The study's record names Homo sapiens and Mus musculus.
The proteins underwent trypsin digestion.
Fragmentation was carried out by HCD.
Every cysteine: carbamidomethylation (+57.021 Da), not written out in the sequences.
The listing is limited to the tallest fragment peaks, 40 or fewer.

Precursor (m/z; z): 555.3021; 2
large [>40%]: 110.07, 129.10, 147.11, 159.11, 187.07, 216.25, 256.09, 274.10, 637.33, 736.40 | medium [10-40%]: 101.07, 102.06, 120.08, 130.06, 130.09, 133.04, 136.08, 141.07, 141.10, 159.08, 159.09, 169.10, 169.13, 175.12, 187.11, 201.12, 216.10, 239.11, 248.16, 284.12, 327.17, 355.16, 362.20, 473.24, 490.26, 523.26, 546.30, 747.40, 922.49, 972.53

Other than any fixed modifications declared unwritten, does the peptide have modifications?
No modification to report.

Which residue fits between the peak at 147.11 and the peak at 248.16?
A gap of 101.05 fits threonine (T), residue mass 101.05.

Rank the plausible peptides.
{"HTNLGPLETK": "99%"}

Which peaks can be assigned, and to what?
102.06: imm(E), 110.07: imm(H), 129.10: y1-H2O, 130.09: y1-NH3, 147.11: y1, 239.11: b2, 248.16: y2, 523.26: b5, 546.30: parent-H2O++, 972.53: y9